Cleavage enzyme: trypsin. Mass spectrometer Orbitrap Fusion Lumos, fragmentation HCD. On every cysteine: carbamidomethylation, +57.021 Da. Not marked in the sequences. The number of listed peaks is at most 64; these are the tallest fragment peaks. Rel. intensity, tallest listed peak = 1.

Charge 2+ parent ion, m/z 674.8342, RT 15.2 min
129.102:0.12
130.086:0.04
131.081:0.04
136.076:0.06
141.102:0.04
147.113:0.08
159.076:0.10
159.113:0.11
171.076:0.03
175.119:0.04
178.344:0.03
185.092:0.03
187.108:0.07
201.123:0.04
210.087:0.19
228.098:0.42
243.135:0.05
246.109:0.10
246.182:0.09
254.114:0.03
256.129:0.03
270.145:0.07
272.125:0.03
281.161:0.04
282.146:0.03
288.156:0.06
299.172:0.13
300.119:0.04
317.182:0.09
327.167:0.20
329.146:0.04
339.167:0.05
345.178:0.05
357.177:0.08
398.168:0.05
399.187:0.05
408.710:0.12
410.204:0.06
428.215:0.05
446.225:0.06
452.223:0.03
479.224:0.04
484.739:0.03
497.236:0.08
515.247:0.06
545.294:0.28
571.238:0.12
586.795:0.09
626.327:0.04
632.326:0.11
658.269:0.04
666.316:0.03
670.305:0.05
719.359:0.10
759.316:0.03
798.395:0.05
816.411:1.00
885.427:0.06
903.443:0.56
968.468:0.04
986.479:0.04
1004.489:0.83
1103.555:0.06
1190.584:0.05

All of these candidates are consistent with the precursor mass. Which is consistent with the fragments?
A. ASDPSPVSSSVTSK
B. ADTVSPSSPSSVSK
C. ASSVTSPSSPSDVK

C; ASSVTSPSSPSDVK.

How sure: 99%
Ion assignments:
- y_8, 816.411
- y_10, 1004.489
- y_9, 903.443
- b_3-18, 228.098
- y_5, 545.294
- b_4-18, 327.167
- internal PSSPSD, 571.238
- y_1-18, 129.102
- y_8(2+), 408.710
- y_6, 632.326
- internal SV-28, 159.113
- b_2, 159.076
- b_3, 246.109
- y_7, 719.359
- a_4, 317.182
- y_12-18(2+), 586.795
- y_2, 246.182
- y_1, 147.113
- internal SVT-18, 270.145
- internal SV, 187.108
- b_6-18, 515.247
- y_9-18, 885.427
- y_11, 1103.555
- internal SVT, 288.156
- b_5, 446.225
- y_8-18, 798.395
- b_5-18, 428.215
- b_4, 345.178
- internal PSDV, 399.187
- y_12, 1190.584
- y_1-17, 130.086
- y_10-18, 986.479
- internal VT, 201.123
- internal PSD, 300.119
- a_2, 131.081
- y_9(2+), 452.223
- internal SPS, 272.125
- internal SP, 185.092
- internal SPS-18, 254.114
- p-17(2+), 666.316